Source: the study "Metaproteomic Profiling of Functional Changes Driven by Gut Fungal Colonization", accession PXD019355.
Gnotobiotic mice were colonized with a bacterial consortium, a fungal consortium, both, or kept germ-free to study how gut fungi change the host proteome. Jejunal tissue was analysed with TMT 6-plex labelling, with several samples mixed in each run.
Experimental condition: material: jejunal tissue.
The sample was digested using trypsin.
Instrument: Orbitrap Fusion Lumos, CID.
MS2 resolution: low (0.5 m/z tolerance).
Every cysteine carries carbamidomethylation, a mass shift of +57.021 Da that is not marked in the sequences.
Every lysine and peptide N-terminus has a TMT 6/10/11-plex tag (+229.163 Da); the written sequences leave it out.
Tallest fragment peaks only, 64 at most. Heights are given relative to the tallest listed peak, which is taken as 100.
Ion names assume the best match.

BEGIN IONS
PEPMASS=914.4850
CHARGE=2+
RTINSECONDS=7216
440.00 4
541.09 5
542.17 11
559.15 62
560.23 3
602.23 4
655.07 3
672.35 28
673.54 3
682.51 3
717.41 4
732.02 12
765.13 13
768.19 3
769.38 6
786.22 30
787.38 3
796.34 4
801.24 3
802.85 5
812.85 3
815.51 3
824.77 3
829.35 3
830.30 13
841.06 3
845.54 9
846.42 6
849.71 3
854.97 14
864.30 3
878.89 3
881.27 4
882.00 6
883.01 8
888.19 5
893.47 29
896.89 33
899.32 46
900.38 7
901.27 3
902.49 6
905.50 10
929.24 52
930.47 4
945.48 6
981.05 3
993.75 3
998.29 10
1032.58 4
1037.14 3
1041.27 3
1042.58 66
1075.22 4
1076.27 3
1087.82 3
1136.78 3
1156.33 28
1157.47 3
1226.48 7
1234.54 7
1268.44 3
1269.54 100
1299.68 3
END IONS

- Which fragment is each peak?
  541.09 [y5-H2O+], 542.17 [y5-NH3+], 559.15 [y5+], 560.23 [y5+ isotope], 602.23 [b4+], 655.07 [y6-NH3+], 672.35 [y6+], 673.54 [y6+ isotope], 768.19 [y7-H2O+], 786.22 [y7+], 787.38 [y7+ isotope], 830.30 [b6+], 881.27 [y8-H2O+], 899.32 [y8+], 900.38 [y8+ isotope], 905.50 [precursor-H2O++], 929.24 [b7+], 998.29 [y9+], 1042.58 [b8+], 1226.48 [y11+], 1269.54 [b10+]

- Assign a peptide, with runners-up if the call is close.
  DGSIDLVINLPNNNT (0.99)

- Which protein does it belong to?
  Carbamoyl-phosphate synthase [ammonia], mitochondrial (Cps1, Q8C196), residues 1429 to 1443.

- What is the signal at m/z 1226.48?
  The ion observed at m/z 1226.48 is y11+. It represents the last 11 residues (DLVINLPNNNT), charge 1+.

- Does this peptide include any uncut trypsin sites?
  Zero missed sites.

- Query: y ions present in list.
  y5, y6, y7, y8, y9 and y11.